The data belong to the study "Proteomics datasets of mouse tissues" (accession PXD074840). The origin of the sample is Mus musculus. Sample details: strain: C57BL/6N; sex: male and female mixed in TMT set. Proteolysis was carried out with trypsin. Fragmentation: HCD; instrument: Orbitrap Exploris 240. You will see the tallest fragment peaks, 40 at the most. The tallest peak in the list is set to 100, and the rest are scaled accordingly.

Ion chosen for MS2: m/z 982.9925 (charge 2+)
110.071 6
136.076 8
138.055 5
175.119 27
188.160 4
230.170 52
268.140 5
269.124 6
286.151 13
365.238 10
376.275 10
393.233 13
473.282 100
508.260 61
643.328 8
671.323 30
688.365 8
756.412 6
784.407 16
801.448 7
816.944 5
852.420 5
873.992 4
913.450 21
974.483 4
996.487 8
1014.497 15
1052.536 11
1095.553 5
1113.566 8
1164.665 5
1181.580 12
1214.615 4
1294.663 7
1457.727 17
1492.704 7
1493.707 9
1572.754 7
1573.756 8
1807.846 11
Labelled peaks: 473.282 [y4]; 508.260 [b2]; 230.170 [whole tag]; 671.323 [b3]; 175.119 [y1]; 913.450 [b5]; 1457.727 [y12]; 784.407 [b4]; 1014.497 [b6]; 286.151 [y2-NH3]; 393.233 [b1]; 1181.580 [y10]; 1052.536 [y9]; 365.238 [a1]; 1493.707 [b10 13C]; 1573.756 [y13 13C]; 136.076 [imm Y]; 996.487 [b6-H2O]; 643.328 [a3]; 1113.566 [b7]; 1492.704 [b10]; 1294.663 [y11]; 1572.754 [y13]; 756.412 [a4]; 852.420 [y7]; 1095.553 [b7-H2O]; 1214.615 [b8]; 974.483 [prec-NH3++]
Match: [+229.1629]-YDYIETVTYDGIQR [99%]
Mods: a TMT 6/10/11-plex tag on the N-terminus; Monoisotopic mass: 1963.9730 Da; Backbone bonds with an ion: 10 of 13; Protein's organism: Mus musculus; Precursor neutral mass: 1963.970 Da; Order taken from the database: Y9-D10, G11-Q13